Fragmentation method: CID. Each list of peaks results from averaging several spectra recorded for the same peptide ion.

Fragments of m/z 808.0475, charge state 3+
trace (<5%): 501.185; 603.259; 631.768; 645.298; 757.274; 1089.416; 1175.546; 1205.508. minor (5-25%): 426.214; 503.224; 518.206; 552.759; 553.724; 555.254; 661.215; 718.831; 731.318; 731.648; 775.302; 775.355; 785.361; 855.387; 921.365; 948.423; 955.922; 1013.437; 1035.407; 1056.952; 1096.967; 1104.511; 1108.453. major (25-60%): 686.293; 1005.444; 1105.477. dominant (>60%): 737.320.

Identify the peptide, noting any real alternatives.
VIPSDNSC(cam)LFNAVGYVMEHNR
Confidence: secure
Runners-up: nothing close

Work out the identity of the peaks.
426.214 = y3, 501.185 = internal-PSDNS, 503.224 = y8++, 552.759 = y9++, 555.254 = y4, 645.298 = y11++, 661.215 = internal-PSDNSC(cam), 686.293 = y5, 718.831 = y12++, 737.320 = y19+++, 785.361 = y6, 855.387 = y14++, 948.423 = y7, 955.922 = y16++, 1005.444 = y8, 1013.437 = y17++, 1056.952 = y18++, 1096.967 = y19-NH3++, 1104.511 = y9, 1105.477 = y19++, 1175.546 = y10